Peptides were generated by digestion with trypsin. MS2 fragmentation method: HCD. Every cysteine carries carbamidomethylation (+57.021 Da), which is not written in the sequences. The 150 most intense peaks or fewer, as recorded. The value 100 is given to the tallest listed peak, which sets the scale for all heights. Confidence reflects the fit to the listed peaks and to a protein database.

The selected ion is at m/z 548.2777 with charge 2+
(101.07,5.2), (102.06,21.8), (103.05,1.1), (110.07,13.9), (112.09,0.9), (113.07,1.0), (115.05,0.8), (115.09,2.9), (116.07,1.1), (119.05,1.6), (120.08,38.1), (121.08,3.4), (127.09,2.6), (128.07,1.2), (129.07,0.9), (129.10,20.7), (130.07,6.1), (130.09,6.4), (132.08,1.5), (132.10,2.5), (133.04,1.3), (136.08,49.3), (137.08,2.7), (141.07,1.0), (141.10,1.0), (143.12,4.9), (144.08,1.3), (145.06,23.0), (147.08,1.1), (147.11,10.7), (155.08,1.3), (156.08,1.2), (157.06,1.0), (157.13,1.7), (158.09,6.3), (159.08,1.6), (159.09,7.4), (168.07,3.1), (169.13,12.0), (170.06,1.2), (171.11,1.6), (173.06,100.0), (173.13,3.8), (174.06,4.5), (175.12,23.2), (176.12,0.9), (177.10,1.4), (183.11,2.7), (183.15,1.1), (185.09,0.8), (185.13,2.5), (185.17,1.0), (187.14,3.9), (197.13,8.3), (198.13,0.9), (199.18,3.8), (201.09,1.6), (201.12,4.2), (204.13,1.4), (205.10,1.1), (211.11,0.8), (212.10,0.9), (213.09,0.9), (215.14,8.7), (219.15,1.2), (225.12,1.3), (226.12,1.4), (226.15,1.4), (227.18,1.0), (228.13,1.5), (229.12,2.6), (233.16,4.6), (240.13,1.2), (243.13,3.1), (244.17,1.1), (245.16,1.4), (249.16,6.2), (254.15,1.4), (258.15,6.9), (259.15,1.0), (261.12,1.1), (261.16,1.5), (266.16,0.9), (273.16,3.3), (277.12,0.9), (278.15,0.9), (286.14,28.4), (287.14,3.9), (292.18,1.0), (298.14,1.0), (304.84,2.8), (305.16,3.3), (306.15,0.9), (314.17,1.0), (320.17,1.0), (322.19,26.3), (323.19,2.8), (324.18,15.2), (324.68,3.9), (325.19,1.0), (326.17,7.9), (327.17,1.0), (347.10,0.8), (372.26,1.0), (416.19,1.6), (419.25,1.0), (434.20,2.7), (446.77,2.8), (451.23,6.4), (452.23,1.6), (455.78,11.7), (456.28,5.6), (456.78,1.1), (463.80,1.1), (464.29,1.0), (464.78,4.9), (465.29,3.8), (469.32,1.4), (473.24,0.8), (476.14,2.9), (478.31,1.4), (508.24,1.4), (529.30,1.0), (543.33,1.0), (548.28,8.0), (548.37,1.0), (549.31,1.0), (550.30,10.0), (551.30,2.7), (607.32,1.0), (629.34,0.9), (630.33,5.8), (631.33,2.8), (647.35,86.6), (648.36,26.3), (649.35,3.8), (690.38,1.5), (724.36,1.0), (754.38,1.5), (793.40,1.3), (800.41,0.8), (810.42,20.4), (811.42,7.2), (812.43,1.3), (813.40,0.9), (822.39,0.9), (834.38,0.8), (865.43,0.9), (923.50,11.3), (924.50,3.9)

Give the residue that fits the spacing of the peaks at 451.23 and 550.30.
The observed gap, 99.07, agrees with the residue mass of valine (V), 99.07.

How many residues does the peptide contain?
Peptide length = 8 residues.

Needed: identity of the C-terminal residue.
Arginine, symbol R.

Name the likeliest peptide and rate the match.
[+43.0058]-ELYPVEFR, probability 99%

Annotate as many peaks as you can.
102.06  Imm-E
112.09  Imm-R-NH3
120.08  Imm-F
121.08  Imm-F iso1
136.08  Imm-Y
137.08  Imm-Y iso1
145.06  a1+
158.09  y1-NH3+
169.13  int PV-CO
173.06  b1+
174.06  b1+ iso1
175.12  y1+
176.12  y1+ iso1
197.13  int PV
198.13  int PV iso1
201.12  int VE-CO
211.11  int VE-H2O
229.12  int VE
258.15  a2+
259.15  a2+ iso1
261.12  int YP
277.12  int EF
286.14  b2+
287.14  b2+ iso1
305.16  y2-NH3+
322.19  y2+
323.19  y2+ iso1
324.18  y5++
324.68  y5++ iso1
325.19  y5++ iso2
326.17  int PVE
327.17  int PVE iso1
434.20  y3-NH3+
451.23  y3+
452.23  y3+ iso1
473.24  int PVEF
548.28  precursor++
550.30  y4+
551.30  y4+ iso1
629.34  y5-H2O+
630.33  y5-NH3+
631.33  y5-NH3+ iso1
647.35  y5+
648.36  y5+ iso1
649.35  y5+ iso2
810.42  y6+
811.42  y6+ iso1
812.43  y6+ iso2
923.50  y7+
924.50  y7+ iso1

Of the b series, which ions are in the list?
b1 and b2.

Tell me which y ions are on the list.
y1, y2, y3, y4, y5, y6 and y7.